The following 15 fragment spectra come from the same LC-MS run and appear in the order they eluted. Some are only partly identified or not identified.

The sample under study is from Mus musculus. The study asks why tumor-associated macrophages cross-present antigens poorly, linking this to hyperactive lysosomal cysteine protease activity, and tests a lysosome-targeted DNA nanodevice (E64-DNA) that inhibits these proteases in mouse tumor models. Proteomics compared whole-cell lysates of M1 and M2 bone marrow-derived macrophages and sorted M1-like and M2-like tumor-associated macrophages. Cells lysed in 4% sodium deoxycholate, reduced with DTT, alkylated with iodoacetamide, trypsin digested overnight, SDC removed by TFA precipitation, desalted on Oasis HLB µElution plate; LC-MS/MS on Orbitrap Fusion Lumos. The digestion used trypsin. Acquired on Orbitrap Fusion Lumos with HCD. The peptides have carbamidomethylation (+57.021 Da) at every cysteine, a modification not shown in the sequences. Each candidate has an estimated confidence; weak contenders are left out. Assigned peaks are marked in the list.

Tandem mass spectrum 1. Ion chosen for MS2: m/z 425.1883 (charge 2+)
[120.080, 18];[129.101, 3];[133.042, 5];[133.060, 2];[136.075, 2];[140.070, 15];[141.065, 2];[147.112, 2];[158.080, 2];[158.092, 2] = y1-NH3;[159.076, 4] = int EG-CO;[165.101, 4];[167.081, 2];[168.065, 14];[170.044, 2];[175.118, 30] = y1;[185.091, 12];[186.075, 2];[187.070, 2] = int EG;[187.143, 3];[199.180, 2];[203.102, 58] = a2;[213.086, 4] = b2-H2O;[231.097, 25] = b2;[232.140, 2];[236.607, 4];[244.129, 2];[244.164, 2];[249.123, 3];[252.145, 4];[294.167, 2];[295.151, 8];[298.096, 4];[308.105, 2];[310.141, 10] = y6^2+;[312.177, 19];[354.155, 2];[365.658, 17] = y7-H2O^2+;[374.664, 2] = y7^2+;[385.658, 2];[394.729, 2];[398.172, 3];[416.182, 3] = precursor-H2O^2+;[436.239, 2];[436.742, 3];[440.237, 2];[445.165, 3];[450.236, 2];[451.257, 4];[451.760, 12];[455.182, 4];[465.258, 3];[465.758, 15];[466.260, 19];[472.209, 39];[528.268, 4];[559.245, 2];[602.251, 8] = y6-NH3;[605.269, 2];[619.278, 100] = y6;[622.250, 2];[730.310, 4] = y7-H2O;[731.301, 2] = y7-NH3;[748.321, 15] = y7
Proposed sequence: TEGGNSER
Confidence in the match: 0.25
Observed mass: 848.362 Da

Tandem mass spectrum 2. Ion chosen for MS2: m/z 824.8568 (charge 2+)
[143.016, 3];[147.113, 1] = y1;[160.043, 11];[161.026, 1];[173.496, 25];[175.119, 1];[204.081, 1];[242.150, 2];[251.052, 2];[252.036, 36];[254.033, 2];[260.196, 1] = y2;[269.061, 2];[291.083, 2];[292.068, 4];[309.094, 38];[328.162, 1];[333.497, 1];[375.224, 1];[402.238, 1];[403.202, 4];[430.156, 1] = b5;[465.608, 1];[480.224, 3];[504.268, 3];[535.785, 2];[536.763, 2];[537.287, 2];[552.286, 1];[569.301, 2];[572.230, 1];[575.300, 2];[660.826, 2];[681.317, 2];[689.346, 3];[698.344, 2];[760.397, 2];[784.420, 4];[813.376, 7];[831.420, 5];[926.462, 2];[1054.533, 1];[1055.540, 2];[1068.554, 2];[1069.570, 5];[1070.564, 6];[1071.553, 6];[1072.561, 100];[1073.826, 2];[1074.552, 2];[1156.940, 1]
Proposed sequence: DAGEGDDSMRMSHLK
Confidence in the match: 0.45
Observed mass: 1647.699 Da

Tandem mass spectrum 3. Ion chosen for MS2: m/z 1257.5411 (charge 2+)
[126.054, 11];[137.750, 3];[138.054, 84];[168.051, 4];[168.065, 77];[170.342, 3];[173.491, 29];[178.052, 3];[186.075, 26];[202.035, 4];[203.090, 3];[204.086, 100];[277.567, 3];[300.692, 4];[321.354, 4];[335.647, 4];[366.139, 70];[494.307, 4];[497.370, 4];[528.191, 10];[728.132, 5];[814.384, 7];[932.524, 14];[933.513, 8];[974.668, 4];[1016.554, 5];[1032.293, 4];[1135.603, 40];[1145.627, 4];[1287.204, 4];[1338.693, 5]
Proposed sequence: no confident match
Observed mass: 2513.068 Da

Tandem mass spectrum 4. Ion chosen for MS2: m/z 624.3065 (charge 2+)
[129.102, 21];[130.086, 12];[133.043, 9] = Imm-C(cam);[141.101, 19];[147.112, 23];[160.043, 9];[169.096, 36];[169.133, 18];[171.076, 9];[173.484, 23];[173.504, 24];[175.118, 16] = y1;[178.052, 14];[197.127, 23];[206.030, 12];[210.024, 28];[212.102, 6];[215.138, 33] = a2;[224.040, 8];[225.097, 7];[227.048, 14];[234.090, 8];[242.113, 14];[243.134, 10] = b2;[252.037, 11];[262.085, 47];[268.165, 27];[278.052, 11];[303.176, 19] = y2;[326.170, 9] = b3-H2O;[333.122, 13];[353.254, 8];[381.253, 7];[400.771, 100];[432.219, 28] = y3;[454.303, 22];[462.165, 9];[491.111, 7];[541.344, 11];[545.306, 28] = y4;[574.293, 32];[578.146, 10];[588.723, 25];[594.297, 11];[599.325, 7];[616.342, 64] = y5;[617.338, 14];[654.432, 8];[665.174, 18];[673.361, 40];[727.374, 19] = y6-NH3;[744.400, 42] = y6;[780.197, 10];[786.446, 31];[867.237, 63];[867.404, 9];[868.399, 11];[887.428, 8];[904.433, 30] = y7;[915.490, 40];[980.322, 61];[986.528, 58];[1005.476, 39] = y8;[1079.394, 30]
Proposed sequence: ELTCQALEQR
Confidence in the match: 0.99
Precursor error: +0.7 ppm | Share of listed intensity explained: 24% | Bonds covered: 8 of 9 | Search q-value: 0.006 | Observed mass: 1246.598 Da

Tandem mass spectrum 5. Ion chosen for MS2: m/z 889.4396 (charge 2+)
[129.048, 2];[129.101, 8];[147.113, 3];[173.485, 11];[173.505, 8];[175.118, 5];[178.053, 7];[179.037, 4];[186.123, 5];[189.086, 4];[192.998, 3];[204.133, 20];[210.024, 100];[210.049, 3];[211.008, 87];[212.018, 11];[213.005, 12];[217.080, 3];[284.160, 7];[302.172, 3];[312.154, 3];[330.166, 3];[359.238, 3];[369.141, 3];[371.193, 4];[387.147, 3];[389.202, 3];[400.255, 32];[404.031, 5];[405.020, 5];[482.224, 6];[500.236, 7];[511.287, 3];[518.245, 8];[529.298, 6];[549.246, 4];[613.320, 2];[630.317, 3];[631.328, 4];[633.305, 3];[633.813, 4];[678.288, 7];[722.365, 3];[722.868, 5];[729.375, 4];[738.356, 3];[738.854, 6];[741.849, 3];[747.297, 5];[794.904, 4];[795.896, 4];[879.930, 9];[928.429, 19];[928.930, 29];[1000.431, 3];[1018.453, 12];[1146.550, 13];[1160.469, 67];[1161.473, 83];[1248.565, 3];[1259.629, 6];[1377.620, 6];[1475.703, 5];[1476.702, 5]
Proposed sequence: no peptide assigned
Observed mass: 1776.865 Da
Seems to contain ions of: STISEIKECAEEPVGK, charge 2, m/z 888.94; its peaks: y1 147.113, b2 189.086, y2 204.133, b3 302.172, b4 389.202, y4 400.255, b5 518.245, y5 529.298, b6 631.328, y7 729.375, y9 1018.453, y10 1146.550, y11 1259.629, b12 1377.620, y13 1475.703

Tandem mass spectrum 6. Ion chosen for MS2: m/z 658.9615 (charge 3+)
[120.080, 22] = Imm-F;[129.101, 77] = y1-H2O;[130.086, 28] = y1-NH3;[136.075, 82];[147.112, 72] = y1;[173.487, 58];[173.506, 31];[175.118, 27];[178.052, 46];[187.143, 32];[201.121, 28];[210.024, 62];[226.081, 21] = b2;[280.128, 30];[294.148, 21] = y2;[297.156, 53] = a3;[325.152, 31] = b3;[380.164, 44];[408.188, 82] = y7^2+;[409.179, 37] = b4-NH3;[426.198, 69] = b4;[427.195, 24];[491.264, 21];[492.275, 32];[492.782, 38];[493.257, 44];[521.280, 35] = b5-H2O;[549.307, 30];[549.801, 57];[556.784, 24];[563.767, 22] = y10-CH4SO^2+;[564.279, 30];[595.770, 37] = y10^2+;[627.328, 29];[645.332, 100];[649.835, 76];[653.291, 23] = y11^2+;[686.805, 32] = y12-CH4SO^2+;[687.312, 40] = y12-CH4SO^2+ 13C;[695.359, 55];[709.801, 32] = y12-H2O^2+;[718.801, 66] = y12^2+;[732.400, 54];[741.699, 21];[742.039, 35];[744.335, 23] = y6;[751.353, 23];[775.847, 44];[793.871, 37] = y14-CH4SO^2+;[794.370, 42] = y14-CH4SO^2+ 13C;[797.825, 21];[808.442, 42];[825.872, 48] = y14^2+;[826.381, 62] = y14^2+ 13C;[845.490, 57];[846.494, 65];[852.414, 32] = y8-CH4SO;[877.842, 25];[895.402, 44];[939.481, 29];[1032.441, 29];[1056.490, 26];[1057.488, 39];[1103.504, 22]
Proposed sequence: (-17.03)-QNVTIMDHHTASESFM(+15.99)K
Confidence in the match: 0.99
Precursor error: +0.8 ppm | Share of listed intensity explained: 40% | Bonds covered: 10 of 16 | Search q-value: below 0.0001 | Observed mass: 1973.863 Da

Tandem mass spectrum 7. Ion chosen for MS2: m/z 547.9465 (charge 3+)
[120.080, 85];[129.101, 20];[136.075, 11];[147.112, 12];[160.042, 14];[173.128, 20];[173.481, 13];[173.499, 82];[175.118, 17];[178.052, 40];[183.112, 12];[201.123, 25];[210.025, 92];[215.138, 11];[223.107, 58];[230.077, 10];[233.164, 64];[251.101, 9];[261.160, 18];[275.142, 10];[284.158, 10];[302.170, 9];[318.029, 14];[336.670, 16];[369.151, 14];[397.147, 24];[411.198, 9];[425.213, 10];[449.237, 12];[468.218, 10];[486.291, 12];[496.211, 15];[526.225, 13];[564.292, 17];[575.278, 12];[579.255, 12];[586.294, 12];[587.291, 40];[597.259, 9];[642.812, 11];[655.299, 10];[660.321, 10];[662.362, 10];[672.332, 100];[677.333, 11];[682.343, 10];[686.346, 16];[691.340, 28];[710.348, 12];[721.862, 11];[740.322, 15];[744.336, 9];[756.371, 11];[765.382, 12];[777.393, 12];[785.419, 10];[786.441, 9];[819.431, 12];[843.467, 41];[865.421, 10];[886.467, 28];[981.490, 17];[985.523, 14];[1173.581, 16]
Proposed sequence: unassigned
Observed mass: 1640.818 Da

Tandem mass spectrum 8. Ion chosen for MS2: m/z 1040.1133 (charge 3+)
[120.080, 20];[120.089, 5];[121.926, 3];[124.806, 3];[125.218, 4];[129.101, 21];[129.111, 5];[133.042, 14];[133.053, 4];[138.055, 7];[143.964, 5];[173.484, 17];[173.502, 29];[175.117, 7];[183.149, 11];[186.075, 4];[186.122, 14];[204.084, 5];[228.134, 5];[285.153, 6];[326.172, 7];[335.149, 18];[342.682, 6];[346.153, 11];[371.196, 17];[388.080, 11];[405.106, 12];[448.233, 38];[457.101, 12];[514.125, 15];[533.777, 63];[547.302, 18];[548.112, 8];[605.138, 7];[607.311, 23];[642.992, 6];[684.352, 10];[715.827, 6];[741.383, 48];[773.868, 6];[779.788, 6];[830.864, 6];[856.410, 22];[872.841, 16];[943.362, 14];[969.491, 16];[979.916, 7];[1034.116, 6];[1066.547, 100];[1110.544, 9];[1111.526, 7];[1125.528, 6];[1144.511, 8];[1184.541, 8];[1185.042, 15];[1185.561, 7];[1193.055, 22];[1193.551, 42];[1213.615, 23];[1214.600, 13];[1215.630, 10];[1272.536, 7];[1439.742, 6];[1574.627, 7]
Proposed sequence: unidentified
Observed mass: 3117.318 Da

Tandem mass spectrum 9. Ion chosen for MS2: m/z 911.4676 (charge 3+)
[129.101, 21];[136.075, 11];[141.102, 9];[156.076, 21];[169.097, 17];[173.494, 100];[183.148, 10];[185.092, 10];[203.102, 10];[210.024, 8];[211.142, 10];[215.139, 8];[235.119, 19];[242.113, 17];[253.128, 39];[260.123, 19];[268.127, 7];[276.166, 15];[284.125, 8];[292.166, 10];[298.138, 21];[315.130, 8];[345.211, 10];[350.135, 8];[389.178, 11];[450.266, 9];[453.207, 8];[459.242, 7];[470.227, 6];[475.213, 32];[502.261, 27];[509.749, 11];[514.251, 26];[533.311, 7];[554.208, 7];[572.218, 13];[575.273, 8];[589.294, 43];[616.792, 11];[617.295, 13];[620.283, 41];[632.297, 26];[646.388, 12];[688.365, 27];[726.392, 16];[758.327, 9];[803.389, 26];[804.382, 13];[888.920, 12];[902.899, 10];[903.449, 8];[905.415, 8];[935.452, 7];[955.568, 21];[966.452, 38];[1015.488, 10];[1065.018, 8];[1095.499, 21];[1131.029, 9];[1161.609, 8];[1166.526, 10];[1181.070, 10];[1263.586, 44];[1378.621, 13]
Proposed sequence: unidentified
Observed mass: 2731.381 Da
Seems to contain ions of: YKPAPLATLPSTLDPAEYDVSPETR, charge 3, m/z 911.13; its peaks: y2 276.166, b2 292.166, y4 502.261, y5 589.294, y6 688.365, y7 803.389, b9 955.568, y8 966.452, y9 1095.499, y10 1166.526, y11 1263.586

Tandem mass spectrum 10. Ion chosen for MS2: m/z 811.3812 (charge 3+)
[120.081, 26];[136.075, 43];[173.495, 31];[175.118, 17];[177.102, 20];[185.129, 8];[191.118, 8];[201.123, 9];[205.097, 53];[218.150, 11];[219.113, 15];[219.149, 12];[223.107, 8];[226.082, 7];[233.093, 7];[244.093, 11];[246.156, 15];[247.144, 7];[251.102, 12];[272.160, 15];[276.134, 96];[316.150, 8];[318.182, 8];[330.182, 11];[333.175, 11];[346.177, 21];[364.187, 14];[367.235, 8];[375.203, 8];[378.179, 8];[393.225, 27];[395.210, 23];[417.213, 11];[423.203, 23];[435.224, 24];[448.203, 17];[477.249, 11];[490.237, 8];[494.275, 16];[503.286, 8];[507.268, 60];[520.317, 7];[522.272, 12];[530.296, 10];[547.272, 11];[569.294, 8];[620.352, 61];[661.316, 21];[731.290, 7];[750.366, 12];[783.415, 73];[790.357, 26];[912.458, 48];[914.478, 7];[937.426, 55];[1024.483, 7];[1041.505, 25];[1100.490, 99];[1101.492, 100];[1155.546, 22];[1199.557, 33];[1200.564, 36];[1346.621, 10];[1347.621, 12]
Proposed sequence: no confident match
Observed mass: 2431.122 Da
Seems to contain ions of: YSIALSDIGDNENEEYLNFAR, charge 3, m/z 811.71; its peaks: y1 175.118, y2 246.156, b2 251.102, b3 364.187, y3 393.225, b4 435.224, y4 507.268, y5 620.352, b7 750.366, y6 783.415, y7 912.458, y8 1041.505, y9 1155.546

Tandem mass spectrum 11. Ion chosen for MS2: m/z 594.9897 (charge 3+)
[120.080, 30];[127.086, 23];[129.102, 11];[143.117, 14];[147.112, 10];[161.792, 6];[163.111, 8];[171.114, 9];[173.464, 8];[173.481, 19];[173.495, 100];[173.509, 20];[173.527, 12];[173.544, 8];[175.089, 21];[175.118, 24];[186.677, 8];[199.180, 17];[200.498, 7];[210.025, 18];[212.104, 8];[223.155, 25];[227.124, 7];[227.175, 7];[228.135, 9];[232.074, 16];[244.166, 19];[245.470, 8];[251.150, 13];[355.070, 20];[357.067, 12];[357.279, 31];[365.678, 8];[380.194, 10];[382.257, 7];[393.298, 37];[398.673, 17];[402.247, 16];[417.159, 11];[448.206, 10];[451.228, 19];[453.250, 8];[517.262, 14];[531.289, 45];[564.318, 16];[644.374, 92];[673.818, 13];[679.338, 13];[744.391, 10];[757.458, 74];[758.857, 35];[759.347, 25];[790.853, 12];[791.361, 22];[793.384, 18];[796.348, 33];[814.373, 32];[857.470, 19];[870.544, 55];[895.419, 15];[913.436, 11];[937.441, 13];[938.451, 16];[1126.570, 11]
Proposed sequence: unassigned
Observed mass: 1781.947 Da

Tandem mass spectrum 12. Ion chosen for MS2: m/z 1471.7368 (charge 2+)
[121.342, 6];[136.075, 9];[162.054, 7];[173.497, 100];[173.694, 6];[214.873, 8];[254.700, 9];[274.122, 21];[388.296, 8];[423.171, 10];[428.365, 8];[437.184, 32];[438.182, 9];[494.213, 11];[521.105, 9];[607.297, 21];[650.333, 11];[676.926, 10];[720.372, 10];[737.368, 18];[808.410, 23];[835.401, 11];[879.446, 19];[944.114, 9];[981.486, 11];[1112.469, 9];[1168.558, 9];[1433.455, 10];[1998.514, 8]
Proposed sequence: unknown
Observed mass: 2941.459 Da

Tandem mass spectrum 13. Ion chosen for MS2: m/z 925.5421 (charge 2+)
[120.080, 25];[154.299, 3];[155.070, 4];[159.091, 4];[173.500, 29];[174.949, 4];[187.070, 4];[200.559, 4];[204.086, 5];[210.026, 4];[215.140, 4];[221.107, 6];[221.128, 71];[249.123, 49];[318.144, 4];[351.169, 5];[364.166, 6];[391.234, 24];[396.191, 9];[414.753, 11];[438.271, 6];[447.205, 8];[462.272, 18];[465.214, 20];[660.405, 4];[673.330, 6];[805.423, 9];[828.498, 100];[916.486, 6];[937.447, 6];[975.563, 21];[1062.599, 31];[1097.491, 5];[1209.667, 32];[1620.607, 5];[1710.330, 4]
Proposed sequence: none found
Observed mass: 1849.070 Da

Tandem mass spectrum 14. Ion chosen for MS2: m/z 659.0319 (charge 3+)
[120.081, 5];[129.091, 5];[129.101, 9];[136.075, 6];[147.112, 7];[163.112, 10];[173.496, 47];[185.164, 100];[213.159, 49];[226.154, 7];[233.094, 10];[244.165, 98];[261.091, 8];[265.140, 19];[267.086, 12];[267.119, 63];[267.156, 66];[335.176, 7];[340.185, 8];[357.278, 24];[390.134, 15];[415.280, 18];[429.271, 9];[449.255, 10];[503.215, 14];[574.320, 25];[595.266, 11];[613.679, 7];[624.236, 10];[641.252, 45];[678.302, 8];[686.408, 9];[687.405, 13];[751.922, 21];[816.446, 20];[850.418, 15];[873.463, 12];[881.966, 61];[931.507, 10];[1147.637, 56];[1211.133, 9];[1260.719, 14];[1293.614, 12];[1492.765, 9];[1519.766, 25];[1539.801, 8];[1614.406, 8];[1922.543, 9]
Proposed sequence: unknown
Observed mass: 1974.074 Da

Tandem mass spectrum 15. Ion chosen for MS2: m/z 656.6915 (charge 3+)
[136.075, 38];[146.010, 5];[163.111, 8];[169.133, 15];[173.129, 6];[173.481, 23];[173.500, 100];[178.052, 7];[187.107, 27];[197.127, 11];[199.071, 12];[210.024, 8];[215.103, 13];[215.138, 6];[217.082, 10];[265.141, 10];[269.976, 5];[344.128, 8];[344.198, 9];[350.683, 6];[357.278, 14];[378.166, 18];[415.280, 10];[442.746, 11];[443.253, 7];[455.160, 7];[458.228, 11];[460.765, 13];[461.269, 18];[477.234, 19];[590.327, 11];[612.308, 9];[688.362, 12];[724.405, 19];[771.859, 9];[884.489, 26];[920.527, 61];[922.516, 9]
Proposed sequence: no confident match
Observed mass: 1967.053 Da